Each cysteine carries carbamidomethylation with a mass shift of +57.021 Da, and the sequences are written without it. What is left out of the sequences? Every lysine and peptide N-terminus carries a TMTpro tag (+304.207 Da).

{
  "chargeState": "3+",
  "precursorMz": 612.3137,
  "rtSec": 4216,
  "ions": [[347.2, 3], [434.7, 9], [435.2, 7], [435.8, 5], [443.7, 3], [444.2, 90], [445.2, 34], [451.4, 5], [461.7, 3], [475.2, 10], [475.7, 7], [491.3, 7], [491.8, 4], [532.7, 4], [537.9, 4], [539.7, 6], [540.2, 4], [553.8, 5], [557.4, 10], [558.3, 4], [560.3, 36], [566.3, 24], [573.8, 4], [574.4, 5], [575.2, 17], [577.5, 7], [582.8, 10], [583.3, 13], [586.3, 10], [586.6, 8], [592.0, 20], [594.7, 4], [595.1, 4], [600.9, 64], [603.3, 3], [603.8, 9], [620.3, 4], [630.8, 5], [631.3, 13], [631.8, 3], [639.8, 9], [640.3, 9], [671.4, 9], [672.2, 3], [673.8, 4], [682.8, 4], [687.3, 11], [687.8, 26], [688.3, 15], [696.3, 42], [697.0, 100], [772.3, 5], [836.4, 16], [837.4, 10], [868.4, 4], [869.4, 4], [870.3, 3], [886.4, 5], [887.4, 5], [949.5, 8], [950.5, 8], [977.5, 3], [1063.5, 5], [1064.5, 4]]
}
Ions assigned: y3 347.2; y8-H2O 2+ 434.7; y8 2+ 443.7; y4 444.2; y4 isotope 445.2; b1 491.3; y5 557.4; y5 isotope 558.3; b7 2+ 583.3; b2 620.3; b8 2+ 639.8; y6 671.4; y6 isotope 672.2; b9-H2O 2+ 687.3; b9 2+ 696.3; y7 772.3; b4 836.4; b4 isotope 837.4; y8 886.4; b5 949.5; b6 1063.5; b6 isotope 1064.5
Possible identities:
1. WETDLNTNIPGDR, probability 99%
Formula: C73[13C]7H124N20[15N]2O27
Calculated mass: 1833.9182 Da
Matched intensity: 38%
Cleavages seen: 9 of 12
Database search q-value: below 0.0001
Measured neutral mass: 1833.919 Da
Residues the ladder does not order: T3-D4, G11-R13

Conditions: The sample was taken from Streptomyces formicae. Sample details: material: whole-cell biomass; medium: SFM agar; time: 5 days growth. Digestion: trypsin. MS2 spectra: CID, acquired on Orbitrap Eclipse. Fragment m/z values are accurate only to about 0.5.